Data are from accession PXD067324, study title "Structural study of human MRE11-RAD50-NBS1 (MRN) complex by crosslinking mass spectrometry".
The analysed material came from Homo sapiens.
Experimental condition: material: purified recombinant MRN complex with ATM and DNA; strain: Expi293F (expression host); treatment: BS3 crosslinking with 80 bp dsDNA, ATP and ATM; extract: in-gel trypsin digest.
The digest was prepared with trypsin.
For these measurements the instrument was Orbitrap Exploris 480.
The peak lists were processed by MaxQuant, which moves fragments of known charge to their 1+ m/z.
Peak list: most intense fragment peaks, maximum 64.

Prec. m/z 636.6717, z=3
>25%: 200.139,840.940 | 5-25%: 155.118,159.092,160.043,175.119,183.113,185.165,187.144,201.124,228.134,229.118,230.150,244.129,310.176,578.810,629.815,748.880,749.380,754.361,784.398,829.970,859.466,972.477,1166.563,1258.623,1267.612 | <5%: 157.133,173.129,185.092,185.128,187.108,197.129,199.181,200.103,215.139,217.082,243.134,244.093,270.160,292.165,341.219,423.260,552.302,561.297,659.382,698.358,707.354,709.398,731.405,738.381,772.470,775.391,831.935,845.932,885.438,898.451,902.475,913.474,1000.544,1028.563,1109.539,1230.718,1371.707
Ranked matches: {"NILATKTGHSFWEIYK": "99%"}
Elemental formula: C90H134N22O24
Monoisotopic mass: 1906.9941 Da
Explained intensity: 60%
Bond coverage: 12 of 15
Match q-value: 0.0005
Source protein: Serine-protein kinase ATM (ATM, Q13315)
Position in protein: 1739-1754
Observed mass: 1906.993 Da
Interpreted peaks: int. LA-CO = 157.133, imm W = 159.092, int. LA = 185.128, a2 = 200.139, int. EI-CO = 215.139, b2 = 228.134, int. TK = 230.150, int. EI = 243.134, y2-H2O = 292.165, y2 = 310.176, b3 = 341.219, y3 = 423.260, y4 = 552.302, y11^2+ = 698.358, y5 = 738.381, y12^2+ = 748.880, y12^2+ iso1 = 749.380, y13-H2O^2+ = 775.391, y13^2+ = 784.398, y14-H2O^2+ = 831.935, y14^2+ = 840.940, y7 = 972.477, y8 = 1109.539, y9 = 1166.563, y10 = 1267.612